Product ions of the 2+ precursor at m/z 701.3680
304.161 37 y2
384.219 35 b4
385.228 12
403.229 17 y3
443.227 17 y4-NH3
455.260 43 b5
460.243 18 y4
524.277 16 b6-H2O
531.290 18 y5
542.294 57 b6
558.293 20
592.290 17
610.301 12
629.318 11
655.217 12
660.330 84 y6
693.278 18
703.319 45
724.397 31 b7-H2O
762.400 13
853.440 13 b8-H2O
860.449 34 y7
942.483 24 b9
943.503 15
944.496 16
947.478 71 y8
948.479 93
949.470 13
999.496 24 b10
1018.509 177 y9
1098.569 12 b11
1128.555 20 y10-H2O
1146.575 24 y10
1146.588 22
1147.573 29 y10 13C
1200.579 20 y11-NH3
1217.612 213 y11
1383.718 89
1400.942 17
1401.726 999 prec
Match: AIAQASK(lac)EAGVER
Confidence: 90%
Competing matches: none close
Theoretical neutral mass: 1400.7260 Da | Precursor mass error: -3.2 ppm | Bonds covered: 10 of 12 | Protein: NADH dehydrogenase [ubiquinone] 1 alpha subcomplex subunit 9, mitochondrial (Ndufa9, Q9DC69) | Protein positions: 151-163 | Observed mass: 1400.721 Da

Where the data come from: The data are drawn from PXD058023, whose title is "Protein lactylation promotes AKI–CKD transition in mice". The analysed material came from Mus musculus. Sample conditions: material: kidney. Enzyme used for proteolysis: trypsin. What were the spectra measured on? timsTOF Pro. The software merged each recognised isotope cluster into one peak at charge 1.